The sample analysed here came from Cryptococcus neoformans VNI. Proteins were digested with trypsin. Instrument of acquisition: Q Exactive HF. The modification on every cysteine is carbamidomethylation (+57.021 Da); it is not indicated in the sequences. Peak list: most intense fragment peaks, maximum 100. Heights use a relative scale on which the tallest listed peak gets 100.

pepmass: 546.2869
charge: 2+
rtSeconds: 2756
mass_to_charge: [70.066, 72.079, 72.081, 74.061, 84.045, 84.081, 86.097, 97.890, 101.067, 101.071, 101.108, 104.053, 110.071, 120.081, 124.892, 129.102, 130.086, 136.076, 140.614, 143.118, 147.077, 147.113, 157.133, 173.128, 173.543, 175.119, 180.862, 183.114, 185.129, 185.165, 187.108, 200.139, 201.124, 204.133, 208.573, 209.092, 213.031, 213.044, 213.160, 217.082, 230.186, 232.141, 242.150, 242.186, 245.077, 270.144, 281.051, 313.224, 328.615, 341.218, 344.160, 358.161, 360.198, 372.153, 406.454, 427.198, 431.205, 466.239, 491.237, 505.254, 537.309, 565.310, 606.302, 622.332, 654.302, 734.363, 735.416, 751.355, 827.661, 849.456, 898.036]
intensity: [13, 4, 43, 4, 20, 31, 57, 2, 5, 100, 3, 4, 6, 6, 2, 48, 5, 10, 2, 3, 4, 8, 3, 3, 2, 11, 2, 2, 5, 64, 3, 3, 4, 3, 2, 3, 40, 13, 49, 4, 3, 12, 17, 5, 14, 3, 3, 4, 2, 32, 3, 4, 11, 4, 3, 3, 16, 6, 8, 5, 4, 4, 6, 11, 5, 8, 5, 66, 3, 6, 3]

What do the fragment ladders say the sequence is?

Since the precursor at m/z 546.2869 has charge 2+, its neutral mass is 1090.559 Da.

y ladder, read from the C-terminal end, beginning with water plus a proton (19.018):
y1 175.119: +156.101 = R
y2 232.141: +57.022 = G
y3 360.198: +128.057 = Q
y4 491.237: +131.039 = M
y5 654.302: +163.065 = Y
y6 751.355: +97.053 = P
Gap from the last y ion to MH+: 340.21 = an unassigned stretch

Take a proton (1.007) as the start and read the b series from the N-terminus:
b2 213.160: +212.153 = a gap that may be L/I + V (this step gives no order)
b3 341.218: +128.058 = Q

These singly charged ions give only part of the sequence: [gap 212.153]QPYMQGR.

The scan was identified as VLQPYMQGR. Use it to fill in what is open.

The gap of 212.153 is VL, calculated 212.152.
Its calculated mass is 1090.559 Da, and the precursor gives 1090.559.

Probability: 0.99
What each peak is:
70.066 → immonium P
72.081 → immonium V
84.045 → immonium Q-NH3
86.097 → immonium L/I
101.071 → immonium Q
104.053 → immonium M
136.076 → immonium Y
175.119 → y1
185.165 → a2
213.160 → b2
232.141 → y2
242.150 → LQ internal
313.224 → a3
341.218 → b3
360.198 → y3
491.237 → y4
654.302 → y5
751.355 → y6
Looks chimeric with: KINLGVGAYR (2+, m/z 545.82): b2 242.186, y4 466.239, y5 565.310, y6 622.332, y7 735.416, y8 849.456